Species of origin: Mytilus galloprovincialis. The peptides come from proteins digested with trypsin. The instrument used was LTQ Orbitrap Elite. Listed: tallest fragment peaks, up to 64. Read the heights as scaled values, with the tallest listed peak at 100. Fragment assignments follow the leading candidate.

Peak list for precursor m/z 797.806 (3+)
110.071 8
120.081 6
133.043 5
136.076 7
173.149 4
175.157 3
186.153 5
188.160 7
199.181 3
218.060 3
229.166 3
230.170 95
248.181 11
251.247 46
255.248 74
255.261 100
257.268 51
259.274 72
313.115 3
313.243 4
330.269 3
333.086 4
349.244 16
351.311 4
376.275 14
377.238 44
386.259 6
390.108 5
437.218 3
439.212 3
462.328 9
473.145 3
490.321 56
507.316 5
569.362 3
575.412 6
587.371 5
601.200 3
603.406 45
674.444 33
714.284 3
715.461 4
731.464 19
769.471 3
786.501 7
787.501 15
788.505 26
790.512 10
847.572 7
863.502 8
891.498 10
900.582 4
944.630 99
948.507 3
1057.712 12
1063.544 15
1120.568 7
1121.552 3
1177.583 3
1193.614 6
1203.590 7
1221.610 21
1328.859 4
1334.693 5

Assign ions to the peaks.
376.275,y1 +K[TMT6plex]
847.572,y3 +K[TMT6plex]N
944.630,y4 +P
1057.712,y5 +I
1328.859,y8 +GTI
377.238,b1 +[TMT6plex]-F
490.321,b2 +L
603.406,b3 +L
674.444,b4 +A
731.464,b5 +G
891.498,b6 +C[Carbamidomethyl]
948.507,b7 +G
1063.544,b8 +D
1120.568,b9 +G
1221.610,b10 +T
1334.693,b11 +I
1203.590,b10-H2O
349.244,a1
462.328,a2
575.412,a3
863.502,a6
1193.614,a10
218.060,int GC[Carbamidomethyl]
333.086,int C[Carbamidomethyl]GD
390.108,int GC[Carbamidomethyl]GD
569.362,int PK[TMT6plex]N
120.081,imm. F
133.043,imm. C(cam)
230.170,whole tag

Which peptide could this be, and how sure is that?
[TMT6plex]-FLLAGC[Carbamidomethyl]GDGTIIPK[TMT6plex]NK[TMT6plex]
Reliability: 0.98

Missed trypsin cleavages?
The number of missed sites is 1: after K14.